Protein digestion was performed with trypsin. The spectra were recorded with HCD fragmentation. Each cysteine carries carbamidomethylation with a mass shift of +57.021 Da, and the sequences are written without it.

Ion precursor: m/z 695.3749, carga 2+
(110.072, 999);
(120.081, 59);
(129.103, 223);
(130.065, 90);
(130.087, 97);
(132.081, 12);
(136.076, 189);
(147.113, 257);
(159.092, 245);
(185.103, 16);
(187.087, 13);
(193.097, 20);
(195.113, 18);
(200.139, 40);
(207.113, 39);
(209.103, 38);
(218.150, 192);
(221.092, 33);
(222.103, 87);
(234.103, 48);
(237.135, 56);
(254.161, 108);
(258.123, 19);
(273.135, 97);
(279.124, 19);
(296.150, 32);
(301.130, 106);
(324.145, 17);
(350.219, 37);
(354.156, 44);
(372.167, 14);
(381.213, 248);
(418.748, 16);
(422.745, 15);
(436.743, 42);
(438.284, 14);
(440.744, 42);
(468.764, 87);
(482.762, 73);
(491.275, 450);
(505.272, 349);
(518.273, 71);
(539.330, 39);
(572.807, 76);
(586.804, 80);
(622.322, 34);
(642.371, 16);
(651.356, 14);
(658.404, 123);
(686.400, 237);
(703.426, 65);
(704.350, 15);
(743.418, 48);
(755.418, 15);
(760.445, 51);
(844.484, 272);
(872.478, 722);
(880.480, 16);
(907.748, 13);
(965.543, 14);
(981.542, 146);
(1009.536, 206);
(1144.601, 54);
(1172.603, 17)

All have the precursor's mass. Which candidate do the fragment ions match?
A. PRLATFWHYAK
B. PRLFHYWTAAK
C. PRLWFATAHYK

The answer is PRLATFWHYAK, option A. Tally of matched b and y ions: 16 for A, 6 for B and 6 for C.

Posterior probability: 99%
Matched peaks:
y1: 147.113
y2: 218.150
y3: 381.213
y4: 518.273
y5: 704.350
b2: 254.161
b4: 438.284
b5: 539.330
b6: 686.400
b7: 872.478
b7²⁺: 436.743
b8: 1009.536
b8²⁺: 505.272
b9: 1172.603
b9²⁺: 586.804
b10²⁺: 622.322
y1-H2O: 129.103
y1-NH3: 130.087
y2-H2O: 200.139
b2-NH3: 237.135
b3-NH3: 350.219
a6: 658.404
a7: 844.484
a8: 981.542
a9: 1144.601
HY-CO internal: 273.135
WH-CO internal: 296.150
HY internal: 301.130
WH internal: 324.145
HYA internal: 372.167
imm(H): 110.072
imm(F): 120.081
imm(Y): 136.076
imm(W): 159.092